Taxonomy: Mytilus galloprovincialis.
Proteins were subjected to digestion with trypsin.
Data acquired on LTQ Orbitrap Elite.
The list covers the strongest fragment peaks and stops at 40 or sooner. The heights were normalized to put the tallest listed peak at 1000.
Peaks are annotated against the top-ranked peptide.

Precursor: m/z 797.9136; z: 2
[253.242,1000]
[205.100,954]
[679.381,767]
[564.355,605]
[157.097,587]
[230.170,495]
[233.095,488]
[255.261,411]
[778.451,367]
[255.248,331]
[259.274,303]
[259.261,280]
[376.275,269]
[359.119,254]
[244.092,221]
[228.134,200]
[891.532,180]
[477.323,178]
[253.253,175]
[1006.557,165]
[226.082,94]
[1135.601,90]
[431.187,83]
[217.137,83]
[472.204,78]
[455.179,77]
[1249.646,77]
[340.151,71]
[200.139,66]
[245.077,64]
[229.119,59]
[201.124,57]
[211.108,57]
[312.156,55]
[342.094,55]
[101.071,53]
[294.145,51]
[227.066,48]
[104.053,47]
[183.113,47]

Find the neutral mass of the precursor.
1593.813 Da = 2 × (m/z − 1.00728).

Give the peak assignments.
[(376.275, "y1+"), (477.323, "y2+"), (564.355, "y3+"), (679.381, "y4+"), (778.451, "y5+"), (891.532, "y6+"), (1006.557, "y7+"), (1135.601, "y8+"), (1249.646, "y9+"), (233.095, "b2+"), (205.100, "a2+"), (200.139, "internal LN-CO"), (201.124, "internal DL-CO"), (226.082, "internal NE-H2O"), (227.066, "internal ED-H2O"), (228.134, "internal LN"), (229.119, "internal DL"), (244.092, "internal NE"), (245.077, "internal ED"), (359.119, "internal NED"), (472.204, "internal LNED"), (104.053, "imm. M"), (230.170, "cleaved tag")]

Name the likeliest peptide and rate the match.
#1 TMLNEDLVDSTK[TMT6plex]: 99%

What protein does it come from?
Hydroxysteroid dehydrogenase-like protein 2 (MGAL_10B011465, A0A8B6BVE0), residues 316 to 327.